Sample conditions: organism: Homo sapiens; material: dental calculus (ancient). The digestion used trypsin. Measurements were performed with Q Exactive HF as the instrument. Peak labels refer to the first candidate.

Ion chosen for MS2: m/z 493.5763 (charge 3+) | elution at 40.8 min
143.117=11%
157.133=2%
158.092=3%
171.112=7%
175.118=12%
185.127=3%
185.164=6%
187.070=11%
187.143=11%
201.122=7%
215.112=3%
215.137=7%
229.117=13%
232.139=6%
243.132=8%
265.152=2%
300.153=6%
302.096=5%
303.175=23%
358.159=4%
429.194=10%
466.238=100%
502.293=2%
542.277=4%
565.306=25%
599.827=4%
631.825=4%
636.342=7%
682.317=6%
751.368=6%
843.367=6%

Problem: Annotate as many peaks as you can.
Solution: 175.118 -> y1 +R, 232.139 -> y2 +G, 303.175 -> y3 +A, 466.238 -> y4 +Y, 565.306 -> y5 +V, 636.342 -> y6 +A, 243.132 -> b2 +IE, 358.159 -> b3 +D, 843.367 -> b8, 158.092 -> y1-17, 215.112 -> y2-17, 215.137 -> a2, 143.117 -> internal LG-28, 171.112 -> internal LG, 187.070 -> internal DA, 300.153 -> internal ELG

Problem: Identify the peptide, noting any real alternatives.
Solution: IEDELGDAAVYAGR, 0.98

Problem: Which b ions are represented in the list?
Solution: b2, b3 and b8.

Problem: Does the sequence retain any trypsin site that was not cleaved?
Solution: No missed cleavages.